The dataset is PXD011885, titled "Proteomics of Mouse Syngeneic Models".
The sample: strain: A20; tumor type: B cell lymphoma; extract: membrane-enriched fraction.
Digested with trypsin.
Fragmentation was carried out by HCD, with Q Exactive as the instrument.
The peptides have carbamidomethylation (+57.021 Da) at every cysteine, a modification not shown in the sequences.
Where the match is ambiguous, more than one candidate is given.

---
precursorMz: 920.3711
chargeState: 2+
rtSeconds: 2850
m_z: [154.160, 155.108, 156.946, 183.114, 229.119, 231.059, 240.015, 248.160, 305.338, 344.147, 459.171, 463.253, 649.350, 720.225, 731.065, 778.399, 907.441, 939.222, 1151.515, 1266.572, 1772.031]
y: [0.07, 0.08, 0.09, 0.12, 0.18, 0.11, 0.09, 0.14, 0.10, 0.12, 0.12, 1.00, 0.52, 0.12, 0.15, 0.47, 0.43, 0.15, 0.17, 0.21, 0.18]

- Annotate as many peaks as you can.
  b2 = 229.119; y2 = 248.160; b3 = 344.147; b4 = 459.171; y4 = 463.253; y6 = 649.350; y7 = 778.399; y8 = 907.441; y10 = 1151.515

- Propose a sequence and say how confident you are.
  - LDDDDDDEEESVSQTK [firm, 99%]

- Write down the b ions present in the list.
  b2, b3 and b4.

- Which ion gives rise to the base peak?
  What appears at m/z 463.253 is y4, namely the last 4 residues (SQTK), charge 1+.

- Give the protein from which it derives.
  RNA-binding protein 34 (Rbm34, Q8C5L7), residues 82 to 97; it is shared, with other genes numbering 1.